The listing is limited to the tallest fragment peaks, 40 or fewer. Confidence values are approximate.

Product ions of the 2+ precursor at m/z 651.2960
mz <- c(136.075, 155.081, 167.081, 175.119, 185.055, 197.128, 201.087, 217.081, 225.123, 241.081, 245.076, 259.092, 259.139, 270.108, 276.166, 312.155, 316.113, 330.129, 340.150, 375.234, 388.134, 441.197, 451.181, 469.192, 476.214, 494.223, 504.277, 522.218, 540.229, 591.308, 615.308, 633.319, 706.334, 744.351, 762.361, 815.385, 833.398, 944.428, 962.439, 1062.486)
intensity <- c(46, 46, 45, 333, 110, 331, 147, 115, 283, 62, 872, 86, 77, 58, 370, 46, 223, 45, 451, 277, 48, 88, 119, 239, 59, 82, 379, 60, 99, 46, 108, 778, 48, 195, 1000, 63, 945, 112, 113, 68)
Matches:
- [Gln->pyro-Glu]-QLDEAEEEVTR [99%]
PTMs: cyclisation to pyroglutamate on the N-terminus; Elemental formula: C53H84N14O24; Theoretical neutral mass: 1300.5783 Da; Intensity explained: 93%; Residues the ladder does not order: Q1-L2
Peak annotations:
y1	175.119
a2	197.128
EA internal	201.087
DE-CO internal	217.081
b2	225.123
EE-H2O internal	241.081
DE internal	245.076
EE internal	259.092
y2-NH3	259.139
y2	276.166
a3	312.155
DEA internal	316.113
EAE internal	330.129
b3	340.150
y3	375.234
EEE internal	388.134
a4	441.197
b4-H2O	451.181
b4	469.192
y4	504.277
b5-H2O	522.218
b5	540.229
y5-H2O	615.308
y5	633.319
y6-H2O	744.351
y6	762.361
y7-H2O	815.385
y7	833.398
y8-H2O	944.428
y8	962.439

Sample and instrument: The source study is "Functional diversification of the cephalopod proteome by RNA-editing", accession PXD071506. Organisms in this study: Homo sapiens and Doryteuthis pealeii. The study examines how extensive ADAR-mediated RNA editing (protein recoding) in the squid Doryteuthis pealeii reshapes the proteome, covering protein abundance, stability, subcellular localization, post-translational modifications and enzyme activity. It uses multi-protease abundance proteomics, phosphoproteomics and solvent-shift assays, with follow-up functional work on edited variants of the E3 ligase MARCHF5. Digest: trypsin. The measurements used Orbitrap Exploris 480 as the mass spectrometer and HCD for fragmentation.